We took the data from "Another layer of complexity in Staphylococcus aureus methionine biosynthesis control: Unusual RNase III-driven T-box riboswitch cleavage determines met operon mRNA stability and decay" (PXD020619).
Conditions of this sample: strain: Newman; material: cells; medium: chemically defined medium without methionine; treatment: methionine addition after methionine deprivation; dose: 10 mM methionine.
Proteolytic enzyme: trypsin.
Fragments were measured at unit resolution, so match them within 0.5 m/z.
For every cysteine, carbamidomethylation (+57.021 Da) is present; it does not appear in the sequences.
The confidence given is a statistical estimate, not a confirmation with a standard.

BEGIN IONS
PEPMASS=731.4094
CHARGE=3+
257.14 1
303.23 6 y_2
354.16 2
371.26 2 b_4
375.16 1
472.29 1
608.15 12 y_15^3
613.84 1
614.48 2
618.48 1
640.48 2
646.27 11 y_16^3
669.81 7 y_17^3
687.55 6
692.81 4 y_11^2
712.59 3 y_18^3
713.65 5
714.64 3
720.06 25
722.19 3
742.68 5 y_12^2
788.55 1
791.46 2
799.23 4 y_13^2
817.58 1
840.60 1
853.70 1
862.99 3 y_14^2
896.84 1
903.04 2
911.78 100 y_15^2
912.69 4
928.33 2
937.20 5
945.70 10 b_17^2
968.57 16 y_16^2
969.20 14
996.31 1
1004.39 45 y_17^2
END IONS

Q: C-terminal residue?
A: Arginine (R).

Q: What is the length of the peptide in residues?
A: Length: 19 residues.

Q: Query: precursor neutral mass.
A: 2191.206 Da, found by subtracting 1.00728 from the m/z and multiplying the difference by 3.

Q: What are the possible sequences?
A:
1. GQANPQLVNQLLKQELDKR, 0.99

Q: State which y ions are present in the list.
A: y2, y11, y12, y13, y14, y15, y16, y17 and y18.

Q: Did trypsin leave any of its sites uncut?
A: 2 missed, following K13 and K18.

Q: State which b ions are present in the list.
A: b4 and b17.